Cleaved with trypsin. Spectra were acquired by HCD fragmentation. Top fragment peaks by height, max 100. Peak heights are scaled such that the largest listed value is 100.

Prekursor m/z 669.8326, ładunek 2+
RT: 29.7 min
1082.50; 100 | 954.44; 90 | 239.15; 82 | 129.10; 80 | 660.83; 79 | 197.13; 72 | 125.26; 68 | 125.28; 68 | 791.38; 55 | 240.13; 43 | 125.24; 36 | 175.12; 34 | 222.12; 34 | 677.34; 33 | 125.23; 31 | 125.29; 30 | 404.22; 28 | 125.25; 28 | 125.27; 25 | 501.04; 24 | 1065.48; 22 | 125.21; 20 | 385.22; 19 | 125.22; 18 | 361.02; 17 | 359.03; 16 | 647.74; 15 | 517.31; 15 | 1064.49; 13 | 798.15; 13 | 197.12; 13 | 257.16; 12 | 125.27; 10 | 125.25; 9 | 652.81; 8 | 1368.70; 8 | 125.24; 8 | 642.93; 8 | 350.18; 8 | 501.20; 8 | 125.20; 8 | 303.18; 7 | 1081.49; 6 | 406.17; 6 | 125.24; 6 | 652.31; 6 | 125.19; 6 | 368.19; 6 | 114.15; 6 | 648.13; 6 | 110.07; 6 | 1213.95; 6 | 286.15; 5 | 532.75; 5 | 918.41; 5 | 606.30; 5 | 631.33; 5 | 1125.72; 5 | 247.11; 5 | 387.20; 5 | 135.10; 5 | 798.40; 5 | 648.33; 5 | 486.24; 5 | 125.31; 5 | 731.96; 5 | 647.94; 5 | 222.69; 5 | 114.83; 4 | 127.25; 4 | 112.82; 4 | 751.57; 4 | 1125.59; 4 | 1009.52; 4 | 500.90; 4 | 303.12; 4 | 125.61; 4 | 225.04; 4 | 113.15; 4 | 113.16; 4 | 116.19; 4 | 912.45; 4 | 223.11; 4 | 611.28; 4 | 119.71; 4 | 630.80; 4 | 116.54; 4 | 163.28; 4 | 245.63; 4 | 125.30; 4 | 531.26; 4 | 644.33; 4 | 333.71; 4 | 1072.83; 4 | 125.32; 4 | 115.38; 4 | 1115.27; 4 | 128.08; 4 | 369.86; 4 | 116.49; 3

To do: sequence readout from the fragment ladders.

For the precursor at m/z 669.8326 in charge state 2+, the neutral mass is 1337.651 Da.

For the y series, read from the C-terminus and start from water plus a proton (19.018):
y1 175.12: +156.10 = R
y2 303.18: +128.06 = Q
y3 404.22: +101.04 = T
y4 517.31: +113.09 = L/I
y5 677.34: +160.03 = C(+57.02)
y6 791.38: +114.04 = N
y7 954.44: +163.06 = Y
y8 1082.50: +128.06 = Q
From the last y ion to the whole peptide (MH+): 256.16 = possibly K + Q (order not shown)

The b-ion series, read from the N-terminus, with a start of 1.007 (one proton):
b2 257.16: +256.15 = possibly K + Q (order not shown)
b3 385.22: +128.06 = Q

The steps fix [gap 256.15]QYNC[Carbamidomethyl]LTQR, where a mass stands for residues that they leave open. L stands for leucine or isoleucine, which have the same mass.

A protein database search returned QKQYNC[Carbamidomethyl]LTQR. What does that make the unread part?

QK weighs 256.154, for the gap of 256.15.
Whole peptide: calculated 1337.651 Da, measured 1337.651.

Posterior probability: 99%
What each peak is: 175.12 (y1) | 239.15 (b2-H2O) | 240.13 (b2-NH3) | 257.16 (b2) | 286.15 (y2-NH3) | 303.18 (y2) | 368.19 (b3-NH3) | 385.22 (b3) | 387.20 (y3-NH3) | 404.22 (y3) | 406.17 (int QYN) | 517.31 (y4) | 531.26 (b4-NH3) | 532.75 (y8-H2O++) | 660.83 (parent-H2O++) | 677.34 (y5) | 791.38 (y6) | 918.41 (b7-NH3) | 954.44 (y7) | 1064.49 (y8-H2O) | 1065.48 (y8-NH3) | 1082.50 (y8)